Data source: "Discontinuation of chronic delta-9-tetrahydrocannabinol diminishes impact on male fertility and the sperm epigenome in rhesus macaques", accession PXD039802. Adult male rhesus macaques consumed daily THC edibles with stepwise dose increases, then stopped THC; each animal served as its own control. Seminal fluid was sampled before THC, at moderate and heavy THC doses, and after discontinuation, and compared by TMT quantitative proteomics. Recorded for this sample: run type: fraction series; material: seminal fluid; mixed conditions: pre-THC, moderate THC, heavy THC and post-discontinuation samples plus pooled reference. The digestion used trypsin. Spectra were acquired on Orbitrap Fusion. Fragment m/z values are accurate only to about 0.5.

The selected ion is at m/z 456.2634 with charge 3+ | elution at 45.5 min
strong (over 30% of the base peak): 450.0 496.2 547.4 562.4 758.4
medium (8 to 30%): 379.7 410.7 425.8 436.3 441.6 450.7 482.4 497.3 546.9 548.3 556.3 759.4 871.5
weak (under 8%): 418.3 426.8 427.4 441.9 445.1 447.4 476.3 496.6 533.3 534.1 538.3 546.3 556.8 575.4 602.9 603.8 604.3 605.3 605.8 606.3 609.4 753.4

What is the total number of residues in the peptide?
9 residues in total.

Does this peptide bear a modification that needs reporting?
Yes, a TMTpro tag on the N-terminus.

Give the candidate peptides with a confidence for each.
(tmtpro)-IEPNLPSHR [secure, 98%]

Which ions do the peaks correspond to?
ion	m/z
y4	496.2
y5	609.4
y7^2	410.7
b1	418.3
b2	547.4
b4	758.4
b4^2	379.7
b5	871.5
b5^2	436.3
b2 13C	548.3
b4 13C	759.4

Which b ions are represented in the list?
b1, b2, b4 and b5.

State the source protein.
Dipeptidyl peptidase 4 (DPP4, F6VRB0), residues 176 to 184; number of other genes with the same peptide: 1.